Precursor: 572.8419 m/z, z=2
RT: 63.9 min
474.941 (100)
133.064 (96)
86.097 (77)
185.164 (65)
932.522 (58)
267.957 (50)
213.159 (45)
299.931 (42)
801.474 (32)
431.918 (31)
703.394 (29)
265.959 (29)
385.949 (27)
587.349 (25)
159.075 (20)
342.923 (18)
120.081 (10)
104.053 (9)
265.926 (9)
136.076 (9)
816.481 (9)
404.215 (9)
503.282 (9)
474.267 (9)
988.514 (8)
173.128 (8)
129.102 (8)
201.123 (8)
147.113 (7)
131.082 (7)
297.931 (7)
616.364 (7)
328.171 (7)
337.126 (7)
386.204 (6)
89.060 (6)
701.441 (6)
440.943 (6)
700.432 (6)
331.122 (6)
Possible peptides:
1) VLMTLLEGIR (prob. 0.99)
Elemental formula: C51H93N13O14S | Theoretical neutral mass: 1143.6686 Da | Matched intensity: 35% | Bonds covered: 5 of 9 | Protein match: DNA repair and recombination protein RDH54 (RDH54, P38086) | Neutral mass: 1143.669 Da | Residues the ladder does not order: V1-L2, E7-R10
Explained peaks: y4 (474.27), y5 (587.35), y6 (700.43), y7 (801.47), y8 (932.52), b2 (213.16), a2 (185.16), imm L/I (86.10), imm M (104.05)

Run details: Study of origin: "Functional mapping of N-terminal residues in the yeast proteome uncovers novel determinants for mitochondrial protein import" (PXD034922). Material from Saccharomyces cerevisiae was analysed. The study tests whether N-terminal acetyltransferases NatA, NatB and NatC bind translating ribosomes that make specific sets of proteins, especially mitochondrial precursors for NatC. Protein A-tagged catalytic subunits (Ard1p, Nat3p, Mak3p) were immunoprecipitated by selective translating ribosome affinity purification, with an untagged strain as control. Co-purified proteins were identified by label-free LC-MS/MS in two independent experiments. Digest: trypsin. Note that the data were acquired on Q Exactive with HCD fragmentation.